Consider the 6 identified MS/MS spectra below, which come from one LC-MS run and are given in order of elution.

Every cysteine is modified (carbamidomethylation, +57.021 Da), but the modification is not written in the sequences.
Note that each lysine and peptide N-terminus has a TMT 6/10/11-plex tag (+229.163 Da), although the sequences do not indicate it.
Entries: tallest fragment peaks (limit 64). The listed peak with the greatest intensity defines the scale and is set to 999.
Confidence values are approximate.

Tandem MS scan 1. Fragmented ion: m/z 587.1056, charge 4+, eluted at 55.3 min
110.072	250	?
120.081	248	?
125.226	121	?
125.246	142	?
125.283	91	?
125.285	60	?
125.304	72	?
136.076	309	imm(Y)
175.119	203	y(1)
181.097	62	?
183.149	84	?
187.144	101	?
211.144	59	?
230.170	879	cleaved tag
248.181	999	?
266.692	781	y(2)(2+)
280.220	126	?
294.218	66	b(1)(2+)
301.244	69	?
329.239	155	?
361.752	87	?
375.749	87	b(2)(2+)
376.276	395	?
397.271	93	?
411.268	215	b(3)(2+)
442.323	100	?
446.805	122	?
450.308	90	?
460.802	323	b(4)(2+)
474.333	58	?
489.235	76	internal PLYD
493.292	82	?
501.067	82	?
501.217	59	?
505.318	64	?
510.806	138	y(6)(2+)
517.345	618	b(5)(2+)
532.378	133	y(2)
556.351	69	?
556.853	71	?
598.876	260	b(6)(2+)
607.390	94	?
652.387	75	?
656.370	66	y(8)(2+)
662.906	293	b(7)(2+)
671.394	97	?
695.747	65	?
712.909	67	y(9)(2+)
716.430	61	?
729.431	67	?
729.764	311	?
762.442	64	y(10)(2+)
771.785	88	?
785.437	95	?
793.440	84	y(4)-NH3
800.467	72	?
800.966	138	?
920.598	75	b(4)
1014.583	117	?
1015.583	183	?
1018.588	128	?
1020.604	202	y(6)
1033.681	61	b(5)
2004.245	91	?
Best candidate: KYAVLYQPLYDKR as its M+1 isotope
Match probability: 0.99
Bond coverage: 9 of 12
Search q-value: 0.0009

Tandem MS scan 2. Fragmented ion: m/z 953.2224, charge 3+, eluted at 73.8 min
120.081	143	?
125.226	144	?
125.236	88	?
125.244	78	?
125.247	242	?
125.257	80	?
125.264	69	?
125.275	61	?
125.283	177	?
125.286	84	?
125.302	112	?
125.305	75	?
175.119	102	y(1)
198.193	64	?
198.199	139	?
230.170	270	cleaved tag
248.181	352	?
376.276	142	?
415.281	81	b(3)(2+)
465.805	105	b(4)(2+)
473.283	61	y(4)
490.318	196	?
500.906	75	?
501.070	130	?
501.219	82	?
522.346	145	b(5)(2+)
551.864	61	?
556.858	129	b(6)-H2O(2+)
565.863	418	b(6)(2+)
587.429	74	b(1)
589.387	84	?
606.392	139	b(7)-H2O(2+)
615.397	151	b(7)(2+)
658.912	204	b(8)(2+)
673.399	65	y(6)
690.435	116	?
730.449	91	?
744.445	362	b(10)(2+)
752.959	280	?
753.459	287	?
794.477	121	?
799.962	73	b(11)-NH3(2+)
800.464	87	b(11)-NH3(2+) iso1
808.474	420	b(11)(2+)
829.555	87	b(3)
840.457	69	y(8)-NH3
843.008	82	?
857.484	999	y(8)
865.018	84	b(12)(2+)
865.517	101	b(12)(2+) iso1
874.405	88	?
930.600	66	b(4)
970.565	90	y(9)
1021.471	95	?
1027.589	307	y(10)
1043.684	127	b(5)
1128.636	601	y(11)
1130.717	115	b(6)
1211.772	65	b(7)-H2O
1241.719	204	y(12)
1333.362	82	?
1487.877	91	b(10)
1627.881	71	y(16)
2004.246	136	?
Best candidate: KLETLSVSGNQITGLPSSLGQLR as its M+1 isotope
Match probability: 0.99
Bond coverage: 16 of 22
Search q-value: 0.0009

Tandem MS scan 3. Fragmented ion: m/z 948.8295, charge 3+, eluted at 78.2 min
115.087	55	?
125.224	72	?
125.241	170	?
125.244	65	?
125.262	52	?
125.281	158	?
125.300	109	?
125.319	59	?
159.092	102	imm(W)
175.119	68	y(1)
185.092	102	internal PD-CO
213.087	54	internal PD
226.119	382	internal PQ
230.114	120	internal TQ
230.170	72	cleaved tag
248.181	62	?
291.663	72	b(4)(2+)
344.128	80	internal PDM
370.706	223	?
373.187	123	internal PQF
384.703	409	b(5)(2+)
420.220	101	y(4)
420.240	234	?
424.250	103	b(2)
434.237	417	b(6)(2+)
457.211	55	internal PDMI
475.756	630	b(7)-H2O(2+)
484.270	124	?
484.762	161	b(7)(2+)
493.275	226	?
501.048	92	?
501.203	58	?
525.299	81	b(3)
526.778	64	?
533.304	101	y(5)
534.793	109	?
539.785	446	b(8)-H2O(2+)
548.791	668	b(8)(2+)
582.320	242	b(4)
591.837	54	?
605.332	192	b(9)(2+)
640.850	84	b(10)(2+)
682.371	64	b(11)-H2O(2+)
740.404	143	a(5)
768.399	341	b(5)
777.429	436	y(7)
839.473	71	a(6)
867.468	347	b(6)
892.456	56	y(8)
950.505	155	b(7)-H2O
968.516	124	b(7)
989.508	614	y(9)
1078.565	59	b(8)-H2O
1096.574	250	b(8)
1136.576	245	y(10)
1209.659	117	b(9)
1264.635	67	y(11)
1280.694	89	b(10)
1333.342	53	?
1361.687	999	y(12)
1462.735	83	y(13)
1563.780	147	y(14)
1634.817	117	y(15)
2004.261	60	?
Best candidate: GHTGWVTQIATTPQFPDMILSASR as its M+1 isotope
Match probability: 0.99
Bond coverage: 19 of 23
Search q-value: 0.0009

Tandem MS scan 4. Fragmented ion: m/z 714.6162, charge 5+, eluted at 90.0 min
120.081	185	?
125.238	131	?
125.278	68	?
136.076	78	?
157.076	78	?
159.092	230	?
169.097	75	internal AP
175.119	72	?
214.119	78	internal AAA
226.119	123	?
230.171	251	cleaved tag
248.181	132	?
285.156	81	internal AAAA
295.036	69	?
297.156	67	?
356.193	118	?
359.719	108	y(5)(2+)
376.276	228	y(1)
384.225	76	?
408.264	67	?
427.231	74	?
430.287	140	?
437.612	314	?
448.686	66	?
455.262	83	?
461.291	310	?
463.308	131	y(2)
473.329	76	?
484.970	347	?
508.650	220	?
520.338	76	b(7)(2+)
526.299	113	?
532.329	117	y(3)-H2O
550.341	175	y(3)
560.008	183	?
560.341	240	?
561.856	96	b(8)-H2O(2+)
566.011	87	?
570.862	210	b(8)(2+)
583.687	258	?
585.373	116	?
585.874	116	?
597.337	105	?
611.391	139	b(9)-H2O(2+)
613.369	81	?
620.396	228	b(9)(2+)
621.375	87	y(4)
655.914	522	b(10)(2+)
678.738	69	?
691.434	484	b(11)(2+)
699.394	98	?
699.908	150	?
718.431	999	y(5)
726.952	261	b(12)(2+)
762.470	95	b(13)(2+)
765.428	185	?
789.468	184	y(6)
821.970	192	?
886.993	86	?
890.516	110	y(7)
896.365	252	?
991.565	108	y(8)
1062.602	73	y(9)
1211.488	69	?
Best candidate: KAPAAAATVAAAAATAAAAAAAVAAAATTAPASSK as its M+2 isotope
Match probability: 0.90
Bond coverage: 16 of 34
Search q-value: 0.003

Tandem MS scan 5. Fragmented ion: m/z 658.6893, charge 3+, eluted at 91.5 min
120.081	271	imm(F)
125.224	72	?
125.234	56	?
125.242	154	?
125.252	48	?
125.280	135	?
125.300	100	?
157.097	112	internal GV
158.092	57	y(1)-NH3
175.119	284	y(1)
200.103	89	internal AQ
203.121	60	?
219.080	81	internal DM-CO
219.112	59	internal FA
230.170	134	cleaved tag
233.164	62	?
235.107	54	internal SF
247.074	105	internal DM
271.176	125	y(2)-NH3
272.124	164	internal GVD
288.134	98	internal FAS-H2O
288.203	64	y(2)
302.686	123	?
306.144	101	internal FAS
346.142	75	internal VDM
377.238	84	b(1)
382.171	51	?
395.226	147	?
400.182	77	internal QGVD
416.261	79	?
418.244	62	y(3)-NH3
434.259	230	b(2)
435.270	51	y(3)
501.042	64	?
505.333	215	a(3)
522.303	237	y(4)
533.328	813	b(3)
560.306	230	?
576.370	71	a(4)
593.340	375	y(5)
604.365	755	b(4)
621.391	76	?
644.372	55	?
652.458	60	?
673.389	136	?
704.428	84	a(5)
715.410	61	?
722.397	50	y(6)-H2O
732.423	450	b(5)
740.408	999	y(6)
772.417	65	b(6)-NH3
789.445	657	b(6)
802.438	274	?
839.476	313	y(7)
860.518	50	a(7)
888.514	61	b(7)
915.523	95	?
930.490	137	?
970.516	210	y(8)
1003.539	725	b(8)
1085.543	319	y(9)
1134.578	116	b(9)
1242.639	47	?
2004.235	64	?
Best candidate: FGVAQGVDMVFASFIR as its M+1 isotope
Match probability: 0.99
Bond coverage: 15 of 15
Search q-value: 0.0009

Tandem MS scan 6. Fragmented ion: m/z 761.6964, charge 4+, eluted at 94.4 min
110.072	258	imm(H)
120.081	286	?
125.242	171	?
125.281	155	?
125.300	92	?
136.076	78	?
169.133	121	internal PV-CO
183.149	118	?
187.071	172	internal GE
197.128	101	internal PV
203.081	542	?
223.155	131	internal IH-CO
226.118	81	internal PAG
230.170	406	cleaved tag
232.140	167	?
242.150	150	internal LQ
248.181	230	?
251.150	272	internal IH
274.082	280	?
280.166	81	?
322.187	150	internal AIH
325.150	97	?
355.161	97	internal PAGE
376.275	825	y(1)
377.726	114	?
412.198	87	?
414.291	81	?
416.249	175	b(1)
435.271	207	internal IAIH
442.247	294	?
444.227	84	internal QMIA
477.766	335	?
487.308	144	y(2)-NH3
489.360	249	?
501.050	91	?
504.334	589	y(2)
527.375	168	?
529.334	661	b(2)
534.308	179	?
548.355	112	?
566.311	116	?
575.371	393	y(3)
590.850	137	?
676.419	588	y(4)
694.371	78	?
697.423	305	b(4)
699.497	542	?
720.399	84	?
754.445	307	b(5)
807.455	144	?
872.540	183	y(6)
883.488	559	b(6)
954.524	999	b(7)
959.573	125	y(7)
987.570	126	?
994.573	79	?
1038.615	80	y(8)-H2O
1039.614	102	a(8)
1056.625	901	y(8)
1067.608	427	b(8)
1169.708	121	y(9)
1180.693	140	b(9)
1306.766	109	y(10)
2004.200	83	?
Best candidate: WLPAGEALLQMIAIHLPSPVTAQK as its M+1 isotope
Match probability: 0.99
Bond coverage: 17 of 23
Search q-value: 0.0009

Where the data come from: Species of origin: Gadus morhua. Experimental condition: material: liver. Protein digestion was performed with trypsin. Instrument = Q Exactive; fragmentation = HCD.